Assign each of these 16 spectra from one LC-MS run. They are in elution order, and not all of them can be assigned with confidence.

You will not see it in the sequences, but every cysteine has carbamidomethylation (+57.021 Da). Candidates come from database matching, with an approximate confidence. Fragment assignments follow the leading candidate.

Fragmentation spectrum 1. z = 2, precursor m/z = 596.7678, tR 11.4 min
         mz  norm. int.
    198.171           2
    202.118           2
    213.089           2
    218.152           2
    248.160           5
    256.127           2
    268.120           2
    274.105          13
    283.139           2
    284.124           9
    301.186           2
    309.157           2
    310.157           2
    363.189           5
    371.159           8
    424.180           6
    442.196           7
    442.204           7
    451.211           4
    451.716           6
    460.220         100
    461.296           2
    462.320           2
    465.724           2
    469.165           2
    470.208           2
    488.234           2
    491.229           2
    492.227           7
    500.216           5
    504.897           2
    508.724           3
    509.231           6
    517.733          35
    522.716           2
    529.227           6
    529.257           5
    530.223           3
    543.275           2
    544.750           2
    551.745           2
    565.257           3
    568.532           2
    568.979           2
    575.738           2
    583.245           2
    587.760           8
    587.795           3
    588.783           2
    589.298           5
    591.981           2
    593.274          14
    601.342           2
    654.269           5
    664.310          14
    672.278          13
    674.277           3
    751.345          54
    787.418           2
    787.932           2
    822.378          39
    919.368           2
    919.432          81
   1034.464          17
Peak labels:
* 248.16 = y2
* 256.13 = internal PAS
* 274.11 = b3
* 284.12 = internal ADP
* 363.19 = y3
* 371.16 = b4
* 424.18 = b5-H2O
* 442.20 = b5
* 451.21 = y9-H2O++
* 451.72 = y9-NH3++
* 460.22 = y9++
* 492.23 = y4
* 508.72 = y10-H2O++
* 509.23 = y10-NH3++
* 517.73 = y10++
* 529.23 = b6
* 544.75 = y11-NH3++
* 587.76 = p-H2O++
* 593.27 = y5
* 664.31 = y6
* 751.35 = y7
* 822.38 = y8
* 919.43 = y9
* 1034.46 = y10
Best hit: SADPASATEDTK - very high, 99%

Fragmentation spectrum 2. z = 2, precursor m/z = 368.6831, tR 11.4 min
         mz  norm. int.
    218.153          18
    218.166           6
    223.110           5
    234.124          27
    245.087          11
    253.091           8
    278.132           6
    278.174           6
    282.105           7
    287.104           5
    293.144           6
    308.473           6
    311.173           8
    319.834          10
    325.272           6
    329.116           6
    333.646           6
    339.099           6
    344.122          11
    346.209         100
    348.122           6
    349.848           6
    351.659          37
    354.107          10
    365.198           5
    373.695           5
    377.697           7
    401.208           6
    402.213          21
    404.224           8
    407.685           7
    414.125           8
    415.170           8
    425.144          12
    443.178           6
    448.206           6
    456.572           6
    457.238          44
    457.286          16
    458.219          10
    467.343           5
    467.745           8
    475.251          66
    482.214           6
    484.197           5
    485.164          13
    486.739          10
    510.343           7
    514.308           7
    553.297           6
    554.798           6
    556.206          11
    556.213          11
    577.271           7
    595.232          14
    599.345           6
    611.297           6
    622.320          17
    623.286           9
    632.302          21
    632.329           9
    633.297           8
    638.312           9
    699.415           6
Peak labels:
* 218.15 = y2
* 234.12 = a2
* 346.21 = y4
* 457.24 = y5-H2O
* 458.22 = y5-NH3
* 475.25 = y5
* 622.32 = y6
Best hit: NFEGAAK - high, 95%

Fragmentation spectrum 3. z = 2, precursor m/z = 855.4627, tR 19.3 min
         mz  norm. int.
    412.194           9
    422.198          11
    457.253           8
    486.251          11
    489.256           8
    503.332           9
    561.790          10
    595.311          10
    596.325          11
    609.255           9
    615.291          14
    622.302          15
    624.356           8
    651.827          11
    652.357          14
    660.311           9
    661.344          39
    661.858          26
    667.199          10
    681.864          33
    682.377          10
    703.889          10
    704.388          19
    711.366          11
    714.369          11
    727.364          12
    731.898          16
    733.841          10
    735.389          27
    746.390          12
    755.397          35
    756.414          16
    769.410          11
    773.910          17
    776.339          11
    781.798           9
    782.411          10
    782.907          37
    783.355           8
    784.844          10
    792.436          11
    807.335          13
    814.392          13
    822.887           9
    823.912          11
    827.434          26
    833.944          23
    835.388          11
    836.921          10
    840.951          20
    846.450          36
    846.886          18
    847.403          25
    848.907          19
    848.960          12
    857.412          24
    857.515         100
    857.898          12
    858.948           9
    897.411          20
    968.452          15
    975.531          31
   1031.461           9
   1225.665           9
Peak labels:
* 486.25 = internal KDEL
* 489.26 = internal HHLT
* 622.30 = b5
* 661.34 = b11++
* 681.86 = y11++
* 735.39 = b6
* 746.39 = y6
* 755.40 = y12++
* 773.91 = b13-NH3++
* 782.41 = b13++
* 846.45 = p-H2O++
* 975.53 = y8
* 1225.67 = y10
Best hit: TVFHHLTKDELIEK - very high, 99%

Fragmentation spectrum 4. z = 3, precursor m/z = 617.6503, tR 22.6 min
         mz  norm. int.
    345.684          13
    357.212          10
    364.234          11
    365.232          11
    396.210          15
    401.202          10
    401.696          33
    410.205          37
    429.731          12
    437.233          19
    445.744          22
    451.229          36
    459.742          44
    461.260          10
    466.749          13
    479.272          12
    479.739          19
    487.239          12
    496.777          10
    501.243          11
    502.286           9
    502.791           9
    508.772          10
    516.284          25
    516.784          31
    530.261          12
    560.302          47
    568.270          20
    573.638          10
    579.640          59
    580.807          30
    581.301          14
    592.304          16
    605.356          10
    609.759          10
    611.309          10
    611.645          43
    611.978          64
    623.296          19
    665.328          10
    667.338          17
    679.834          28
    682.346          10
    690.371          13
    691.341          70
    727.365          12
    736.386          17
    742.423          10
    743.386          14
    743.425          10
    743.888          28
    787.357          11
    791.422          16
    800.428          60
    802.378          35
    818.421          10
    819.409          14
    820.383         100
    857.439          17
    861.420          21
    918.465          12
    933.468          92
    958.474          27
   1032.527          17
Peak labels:
* 479.74 = y8++
* 530.26 = y9++
* 568.27 = y4
* 592.30 = b11++
* 605.36 = b5
* 611.31 = p-H2O+++
* 611.65 = p-NH3+++
* 611.98 = p-NH3+++ M+1
* 623.30 = y11++
* 667.34 = y5
* 679.83 = y12++
* 727.37 = y13-H2O++
* 736.39 = y13++
* 791.42 = b7
* 861.42 = y7
* 958.47 = y8
Best hit: KSYIIADTPGHVEYTR picked at isotope +1 - high, 85%

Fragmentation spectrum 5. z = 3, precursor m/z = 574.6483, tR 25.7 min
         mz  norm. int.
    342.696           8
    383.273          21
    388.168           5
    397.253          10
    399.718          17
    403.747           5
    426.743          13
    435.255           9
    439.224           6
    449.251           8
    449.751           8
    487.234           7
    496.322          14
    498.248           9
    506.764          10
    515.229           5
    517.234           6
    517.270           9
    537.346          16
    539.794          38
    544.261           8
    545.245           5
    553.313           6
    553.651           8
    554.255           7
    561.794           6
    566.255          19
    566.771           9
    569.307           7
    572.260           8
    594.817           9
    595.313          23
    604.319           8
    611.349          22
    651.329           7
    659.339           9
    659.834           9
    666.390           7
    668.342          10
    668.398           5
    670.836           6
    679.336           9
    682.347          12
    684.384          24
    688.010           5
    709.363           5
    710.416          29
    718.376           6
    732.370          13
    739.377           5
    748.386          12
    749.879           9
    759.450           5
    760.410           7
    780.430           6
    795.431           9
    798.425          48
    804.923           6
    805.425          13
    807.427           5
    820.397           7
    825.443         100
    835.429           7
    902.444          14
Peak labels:
* 342.70 = b6++
* 383.27 = b3
* 397.25 = y3
* 399.72 = b7++
* 449.25 = b8++
* 449.75 = b8++ M+1
* 496.32 = y4
* 498.25 = b9-NH3++
* 506.76 = b9++
* 515.23 = internal PGM(ox)NV
* 537.35 = b5
* 553.31 = p-CH4SO+++
* 553.65 = p-CH4SO+++ M+1
* 611.35 = y5
* 684.38 = b6
* 710.42 = y6
* 739.38 = y13-H2O++
* 748.39 = y13++
* 798.43 = b7
* 804.92 = y14++
* 807.43 = y7-H2O
* 825.44 = y7
Best hit: LLRPGM(ox)NVDVDVHLK - very high, 99%

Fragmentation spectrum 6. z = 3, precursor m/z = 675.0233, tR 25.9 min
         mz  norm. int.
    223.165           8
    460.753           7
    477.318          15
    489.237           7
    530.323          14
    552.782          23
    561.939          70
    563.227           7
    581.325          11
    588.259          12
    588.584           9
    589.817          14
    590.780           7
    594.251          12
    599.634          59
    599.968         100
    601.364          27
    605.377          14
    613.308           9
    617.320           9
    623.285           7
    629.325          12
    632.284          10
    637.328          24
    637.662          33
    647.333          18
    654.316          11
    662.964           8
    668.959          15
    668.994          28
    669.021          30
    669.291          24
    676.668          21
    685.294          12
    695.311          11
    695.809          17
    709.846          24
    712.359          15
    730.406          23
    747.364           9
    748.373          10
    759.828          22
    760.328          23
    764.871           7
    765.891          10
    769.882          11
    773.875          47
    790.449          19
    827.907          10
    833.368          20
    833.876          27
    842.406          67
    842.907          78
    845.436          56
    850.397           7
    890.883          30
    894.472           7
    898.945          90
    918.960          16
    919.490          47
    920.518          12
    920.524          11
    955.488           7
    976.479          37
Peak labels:
* 477.32 = b4
* 530.32 = y4
* 552.78 = y9++
* 561.94 = y14+++
* 589.82 = b10++
* 599.63 = y15+++
* 599.97 = y15+++ M+1
* 601.36 = y5
* 605.38 = b5
* 617.32 = y10++
* 637.33 = y16+++
* 637.66 = y16+++ M+1
* 647.33 = b11++
* 669.02 = p-H2O+++
* 709.85 = y12++
* 730.41 = y6
* 747.36 = b13++
* 764.87 = y13-H2O++
* 773.88 = y13++
* 790.45 = b7
* 833.88 = y14-NH3++
* 842.41 = y14++
* 842.91 = y14++ M+1
* 845.44 = y7
* 898.95 = y15++
* 919.49 = b8
* 955.49 = y16++
* 976.48 = y8
Best hit: ILIHQANEKMDEAIIER - very high, 99%

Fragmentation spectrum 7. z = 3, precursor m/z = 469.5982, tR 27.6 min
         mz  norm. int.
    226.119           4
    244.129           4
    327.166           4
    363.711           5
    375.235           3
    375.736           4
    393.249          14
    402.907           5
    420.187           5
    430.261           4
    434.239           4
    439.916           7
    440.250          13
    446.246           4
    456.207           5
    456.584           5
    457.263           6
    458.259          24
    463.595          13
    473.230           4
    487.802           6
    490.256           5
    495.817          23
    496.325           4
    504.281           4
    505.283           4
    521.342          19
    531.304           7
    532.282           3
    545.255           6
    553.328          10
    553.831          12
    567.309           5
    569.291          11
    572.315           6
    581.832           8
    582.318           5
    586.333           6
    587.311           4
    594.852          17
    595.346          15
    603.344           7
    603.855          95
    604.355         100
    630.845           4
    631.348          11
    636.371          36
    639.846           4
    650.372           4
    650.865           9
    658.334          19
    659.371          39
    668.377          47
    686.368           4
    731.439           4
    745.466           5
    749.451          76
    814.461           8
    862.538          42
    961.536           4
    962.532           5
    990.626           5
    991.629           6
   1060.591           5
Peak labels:
* 244.13 = internal DK
* 375.24 = y6++
* 393.25 = y3
* 402.91 = y10+++
* 458.26 = internal TDKI
* 463.60 = p-H2O+++
* 495.82 = y8++
* 504.28 = internal IDKF
* 521.34 = y4
* 545.26 = b5
* 553.33 = y9++
* 553.83 = y9++ M+1
* 572.32 = b10-H2O++
* 594.85 = y10-H2O++
* 595.35 = y10-NH3++
* 603.86 = y10++
* 604.36 = y10++ M+1
* 630.85 = b11++
* 636.37 = y5
* 658.33 = b6
* 659.37 = y11-H2O++
* 668.38 = y11++
* 731.44 = y6-H2O
* 749.45 = y6
* 862.54 = y7
* 990.63 = y8
* 991.63 = y8 M+1
Best hit: AETDKIIDKFVK - very high, 99%

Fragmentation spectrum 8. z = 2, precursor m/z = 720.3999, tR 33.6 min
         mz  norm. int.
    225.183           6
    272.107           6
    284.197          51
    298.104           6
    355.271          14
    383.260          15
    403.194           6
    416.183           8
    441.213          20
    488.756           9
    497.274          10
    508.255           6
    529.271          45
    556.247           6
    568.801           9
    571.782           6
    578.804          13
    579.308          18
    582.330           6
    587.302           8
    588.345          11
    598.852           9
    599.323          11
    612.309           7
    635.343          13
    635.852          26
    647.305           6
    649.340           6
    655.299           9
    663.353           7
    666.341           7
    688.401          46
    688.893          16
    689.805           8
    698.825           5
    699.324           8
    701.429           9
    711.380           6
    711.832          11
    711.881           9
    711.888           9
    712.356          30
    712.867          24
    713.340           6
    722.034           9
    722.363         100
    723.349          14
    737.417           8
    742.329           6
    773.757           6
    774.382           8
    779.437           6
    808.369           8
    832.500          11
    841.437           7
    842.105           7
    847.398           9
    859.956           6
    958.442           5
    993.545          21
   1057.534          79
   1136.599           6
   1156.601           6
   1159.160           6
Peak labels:
* 284.20 = b3
* 441.21 = y3
* 556.25 = y4
* 578.80 = y9++
* 635.34 = y10++
* 688.40 = p-CH4SO++
* 711.89 = p-NH3++
* 847.40 = y6
* 1156.60 = y9
Best hit: AVIIPVKYDFM(ox)K - high, 90%

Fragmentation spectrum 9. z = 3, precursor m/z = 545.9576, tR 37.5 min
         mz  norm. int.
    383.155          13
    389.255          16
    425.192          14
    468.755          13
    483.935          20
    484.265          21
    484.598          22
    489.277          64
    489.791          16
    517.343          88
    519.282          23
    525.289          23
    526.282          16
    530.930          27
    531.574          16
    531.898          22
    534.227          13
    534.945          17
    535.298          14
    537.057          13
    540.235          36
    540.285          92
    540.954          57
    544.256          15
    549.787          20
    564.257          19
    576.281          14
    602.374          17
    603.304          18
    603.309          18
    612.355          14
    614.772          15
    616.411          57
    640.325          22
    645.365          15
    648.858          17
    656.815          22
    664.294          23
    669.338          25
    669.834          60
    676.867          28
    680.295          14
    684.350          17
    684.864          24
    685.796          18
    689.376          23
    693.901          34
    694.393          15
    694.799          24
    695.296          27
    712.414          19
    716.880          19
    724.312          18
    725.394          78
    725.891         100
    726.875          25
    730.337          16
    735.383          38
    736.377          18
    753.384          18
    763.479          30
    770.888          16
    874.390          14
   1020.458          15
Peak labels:
* 483.94 = y13+++
* 484.27 = y13+++ M+1
* 484.60 = y13+++ M+2
* 489.79 = y8++
* 517.34 = y4
* 540.29 = p-NH3+++
* 616.41 = y5
* 676.87 = y12++
* 716.88 = y13-NH3++
* 725.39 = y13++
* 725.89 = y13++ M+1
* 736.38 = b13-H2O++
* 763.48 = y6
* 1020.46 = b9
Best hit: WPGGM(ox)LTNFVTIRK - high, 90%

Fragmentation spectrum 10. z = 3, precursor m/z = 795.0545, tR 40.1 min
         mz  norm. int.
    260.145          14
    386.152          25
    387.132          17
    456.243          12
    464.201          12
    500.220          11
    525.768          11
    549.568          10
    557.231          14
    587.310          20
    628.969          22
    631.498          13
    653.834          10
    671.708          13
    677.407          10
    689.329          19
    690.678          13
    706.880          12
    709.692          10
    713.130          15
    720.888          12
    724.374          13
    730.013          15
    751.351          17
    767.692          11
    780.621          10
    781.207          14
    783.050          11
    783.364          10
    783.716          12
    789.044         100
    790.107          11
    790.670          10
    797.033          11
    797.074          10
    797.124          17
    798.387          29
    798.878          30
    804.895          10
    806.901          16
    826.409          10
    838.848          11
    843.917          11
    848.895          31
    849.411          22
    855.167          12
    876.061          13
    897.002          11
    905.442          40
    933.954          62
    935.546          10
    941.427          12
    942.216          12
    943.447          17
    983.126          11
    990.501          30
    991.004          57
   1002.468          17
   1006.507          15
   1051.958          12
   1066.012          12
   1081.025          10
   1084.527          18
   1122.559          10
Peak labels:
* 386.15 = b4-H2O
* 387.13 = b4-NH3
* 500.22 = b5-NH3
* 557.23 = b6-NH3
* 587.31 = y10++
* 789.04 = p-H2O+++
* 798.39 = y14++
* 848.90 = y15++
* 905.44 = y16++
* 933.95 = y17++
* 990.50 = y18++
* 991.00 = y18++ M+1
* 1084.53 = y20++
Best hit: QSGMLGLTGYSDLRDIEAEAEK - high, 90%

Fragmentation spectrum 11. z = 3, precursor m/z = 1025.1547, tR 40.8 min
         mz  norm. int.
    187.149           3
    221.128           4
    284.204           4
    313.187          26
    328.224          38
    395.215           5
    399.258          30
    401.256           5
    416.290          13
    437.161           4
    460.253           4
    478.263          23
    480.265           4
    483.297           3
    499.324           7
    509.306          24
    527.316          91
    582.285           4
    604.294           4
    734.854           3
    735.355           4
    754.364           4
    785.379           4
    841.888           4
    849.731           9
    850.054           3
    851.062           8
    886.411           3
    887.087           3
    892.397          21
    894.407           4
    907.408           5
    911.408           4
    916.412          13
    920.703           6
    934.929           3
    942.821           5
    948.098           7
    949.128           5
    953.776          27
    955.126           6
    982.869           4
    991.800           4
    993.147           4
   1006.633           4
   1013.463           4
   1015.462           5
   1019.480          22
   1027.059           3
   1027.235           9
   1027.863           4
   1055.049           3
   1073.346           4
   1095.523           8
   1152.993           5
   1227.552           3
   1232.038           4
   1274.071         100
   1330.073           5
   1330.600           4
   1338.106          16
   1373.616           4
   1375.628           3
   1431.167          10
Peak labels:
* 313.19 = internal LAQ
* 328.22 = b3
* 399.26 = b4
* 460.25 = y4-H2O
* 478.26 = y4
* 499.32 = a5
* 509.31 = b5-H2O
* 527.32 = b5
* 953.78 = y24+++
* 1013.46 = y17++
* 1019.48 = p-NH3+++
* 1274.07 = y21++
* 1338.11 = y22++
* 1373.62 = y23++
Best hit: TILAQPFNYNVDETFNADYEHIPYAK - low, 60%

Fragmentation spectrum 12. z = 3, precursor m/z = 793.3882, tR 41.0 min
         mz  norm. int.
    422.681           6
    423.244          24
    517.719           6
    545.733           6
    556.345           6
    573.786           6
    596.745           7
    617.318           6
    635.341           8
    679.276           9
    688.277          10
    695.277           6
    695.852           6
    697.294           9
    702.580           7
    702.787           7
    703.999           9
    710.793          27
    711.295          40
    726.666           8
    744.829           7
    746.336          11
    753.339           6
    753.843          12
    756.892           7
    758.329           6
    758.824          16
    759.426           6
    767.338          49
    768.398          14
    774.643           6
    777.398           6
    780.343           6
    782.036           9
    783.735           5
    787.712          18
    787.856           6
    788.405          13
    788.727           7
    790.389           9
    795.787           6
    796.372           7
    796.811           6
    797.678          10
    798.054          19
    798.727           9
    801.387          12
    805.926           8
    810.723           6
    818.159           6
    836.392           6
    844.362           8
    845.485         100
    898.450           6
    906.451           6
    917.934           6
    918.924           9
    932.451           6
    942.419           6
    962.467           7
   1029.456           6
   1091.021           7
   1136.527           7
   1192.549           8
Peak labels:
* 422.68 = b7++
* 423.24 = y7++
* 556.35 = internal PLVFV
* 596.75 = b10++
* 635.34 = y5
* 710.79 = b12++
* 711.30 = b12++ M+1
* 758.33 = b13-H2O++
* 758.82 = b13-NH3++
* 767.34 = b13++
* 787.71 = p-NH3+++
* 844.36 = b7
* 845.49 = y7
Best hit: DTSHFQQFSNNNIPLVFVDR - high, 90%

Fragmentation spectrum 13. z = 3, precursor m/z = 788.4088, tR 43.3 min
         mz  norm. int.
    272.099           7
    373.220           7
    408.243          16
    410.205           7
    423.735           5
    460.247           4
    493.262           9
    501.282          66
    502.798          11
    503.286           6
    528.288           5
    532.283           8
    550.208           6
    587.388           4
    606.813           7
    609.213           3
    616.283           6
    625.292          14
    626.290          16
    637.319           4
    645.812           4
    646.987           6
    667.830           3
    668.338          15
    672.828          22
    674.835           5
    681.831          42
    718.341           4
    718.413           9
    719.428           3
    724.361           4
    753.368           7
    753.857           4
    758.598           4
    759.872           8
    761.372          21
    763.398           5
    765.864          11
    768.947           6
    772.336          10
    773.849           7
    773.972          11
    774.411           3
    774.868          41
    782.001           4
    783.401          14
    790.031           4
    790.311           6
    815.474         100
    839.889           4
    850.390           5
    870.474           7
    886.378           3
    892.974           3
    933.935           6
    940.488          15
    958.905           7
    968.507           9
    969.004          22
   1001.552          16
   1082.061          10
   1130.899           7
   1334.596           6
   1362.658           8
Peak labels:
* 408.24 = y7++
* 410.21 = b5-H2O
* 501.28 = y8++
* 587.39 = y5
* 616.28 = b14-H2O++
* 625.29 = b14++
* 672.83 = b15-H2O++
* 681.83 = b15++
* 765.86 = b16-H2O++
* 774.87 = b16++
* 815.47 = y7
* 968.51 = y18++
* 1001.55 = y8
* 1362.66 = b15
Best hit: AGEGIGGPHTGVDTIWPMSIVLR - low, 60%

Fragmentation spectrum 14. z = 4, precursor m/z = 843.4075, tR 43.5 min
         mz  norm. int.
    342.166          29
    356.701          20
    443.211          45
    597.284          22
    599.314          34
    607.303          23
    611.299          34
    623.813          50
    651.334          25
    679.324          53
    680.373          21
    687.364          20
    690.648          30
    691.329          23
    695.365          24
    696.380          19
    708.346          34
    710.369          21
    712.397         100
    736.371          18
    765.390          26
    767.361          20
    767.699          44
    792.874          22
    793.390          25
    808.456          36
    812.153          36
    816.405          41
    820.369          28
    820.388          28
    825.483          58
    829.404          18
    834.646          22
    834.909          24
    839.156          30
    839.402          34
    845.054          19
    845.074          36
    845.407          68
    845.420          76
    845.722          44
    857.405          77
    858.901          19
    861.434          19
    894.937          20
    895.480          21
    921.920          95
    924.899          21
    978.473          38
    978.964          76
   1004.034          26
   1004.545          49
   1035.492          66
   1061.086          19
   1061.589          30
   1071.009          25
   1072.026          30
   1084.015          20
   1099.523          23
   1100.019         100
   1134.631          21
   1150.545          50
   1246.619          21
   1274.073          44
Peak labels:
* 356.70 = b6++
* 599.31 = b5
* 607.30 = b11-NH3++
* 651.33 = b12++
* 690.65 = y17+++
* 691.33 = y5
* 695.37 = b6-NH3
* 708.35 = b13++
* 712.40 = b6
* 792.87 = y13++
* 808.46 = b7-NH3
* 820.37 = y21+++
* 825.48 = b7
* 829.40 = b15++
* 839.16 = p-NH3++++
* 839.40 = p-NH3++++ M+1
* 857.41 = y14++
* 895.48 = b8-NH3
* 921.92 = y15++
* 978.47 = y16++
* 1035.49 = y17++
* 1071.01 = y18++
* 1099.52 = y19++
Best hit: QDKVQIISCTGANLEEDIMNLVAHSHYER - high, 90%

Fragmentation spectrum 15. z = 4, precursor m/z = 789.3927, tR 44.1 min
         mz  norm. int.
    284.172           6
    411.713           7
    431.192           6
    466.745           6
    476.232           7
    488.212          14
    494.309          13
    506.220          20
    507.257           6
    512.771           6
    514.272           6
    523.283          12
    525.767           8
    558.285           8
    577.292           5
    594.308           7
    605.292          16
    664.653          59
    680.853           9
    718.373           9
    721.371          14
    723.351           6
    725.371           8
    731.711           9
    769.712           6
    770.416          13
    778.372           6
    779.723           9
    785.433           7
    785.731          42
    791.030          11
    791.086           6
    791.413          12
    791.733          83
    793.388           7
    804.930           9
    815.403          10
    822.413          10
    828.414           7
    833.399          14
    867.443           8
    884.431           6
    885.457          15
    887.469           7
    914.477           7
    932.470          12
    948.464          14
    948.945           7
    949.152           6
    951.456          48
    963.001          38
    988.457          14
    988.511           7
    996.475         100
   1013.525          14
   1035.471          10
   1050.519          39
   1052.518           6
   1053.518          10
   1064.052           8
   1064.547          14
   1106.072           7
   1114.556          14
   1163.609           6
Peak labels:
* 411.71 = b6++
* 476.23 = b7++
* 525.77 = b8++
* 664.65 = y16+++
* 822.41 = b6
* 951.46 = b7
* 996.48 = y16++
* 1050.52 = b8
* 1163.61 = b9
Best hit: LREFFEEVIPEDINQMVENLNEYRK - low, 60%

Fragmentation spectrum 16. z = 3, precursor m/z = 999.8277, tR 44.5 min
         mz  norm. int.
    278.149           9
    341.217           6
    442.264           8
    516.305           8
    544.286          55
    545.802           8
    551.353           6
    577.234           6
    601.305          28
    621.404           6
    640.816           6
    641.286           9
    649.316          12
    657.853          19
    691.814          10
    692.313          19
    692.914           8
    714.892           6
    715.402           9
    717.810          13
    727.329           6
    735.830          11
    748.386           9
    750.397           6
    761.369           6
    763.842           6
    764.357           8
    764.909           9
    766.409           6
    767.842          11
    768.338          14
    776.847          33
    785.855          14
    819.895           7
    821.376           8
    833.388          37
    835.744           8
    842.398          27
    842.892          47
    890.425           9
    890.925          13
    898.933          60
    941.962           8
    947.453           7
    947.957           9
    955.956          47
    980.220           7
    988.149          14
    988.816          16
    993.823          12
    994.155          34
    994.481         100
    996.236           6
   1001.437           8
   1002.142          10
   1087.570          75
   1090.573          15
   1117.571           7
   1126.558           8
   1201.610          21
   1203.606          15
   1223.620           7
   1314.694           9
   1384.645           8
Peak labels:
* 278.15 = y2
* 442.26 = b4
* 641.29 = b12++
* 649.32 = y5
* 691.81 = b13++
* 748.39 = y6
* 761.37 = b7
* 993.82 = p-H2O+++
* 994.16 = p-NH3+++
* 994.48 = p-NH3+++ M+1
Best hit: KIAEGDFSNFGDTTTLLNPEVVEEIMK - high, 90%

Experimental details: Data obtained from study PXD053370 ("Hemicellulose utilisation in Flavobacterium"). Source organism: Flavobacterium sp. F52. Sample details: material: whole cells; medium: minimal A medium with glucose. The peptides result from digestion with trypsin. Note that the instrument was Orbitrap Fusion.